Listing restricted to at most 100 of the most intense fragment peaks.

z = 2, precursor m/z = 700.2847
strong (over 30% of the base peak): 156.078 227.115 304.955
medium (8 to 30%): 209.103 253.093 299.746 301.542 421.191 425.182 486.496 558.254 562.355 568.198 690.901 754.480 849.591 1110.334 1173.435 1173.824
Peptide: AEDHDHHHGHAH
Probability correct: 90%
Elemental formula: C57H74N24O19
Mass error: -1.0 ppm
Backbone bonds with an ion: 5 of 11
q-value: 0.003
Protein: Chaperonin GroEL 1 (groEL1, P9WPE9)
Taxon: Mycobacterium tuberculosis
Observed mass: 1398.555 Da
Stretches of unproven order: A1-D5, G9-H10
Identified fragments: y1+ 156.08, y2+ 227.12, y4+ 421.19, y5+ 558.25, b5+ 568.20, b10+ 1173.44, y2-H2O+ 209.10, int. DH 253.09

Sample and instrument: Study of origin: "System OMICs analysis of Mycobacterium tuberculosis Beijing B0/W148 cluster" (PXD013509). Taxon: Mycobacterium tuberculosis. Cells grown statically in Middlebrook 7H9 with OADC, bead-beating lysis, SDS/DTT, 1D SDS-PAGE, in-gel trypsin digestion (fractionated or total load), C18 cleanup; nano-LC C18 with Q Exactive HF, data-dependent top-25 HCD. Sample details: material: cells; medium: Middlebrook 7H9 with OADC; extract: whole-cell lysate, in-gel trypsin digest. Protein cleavage by trypsin.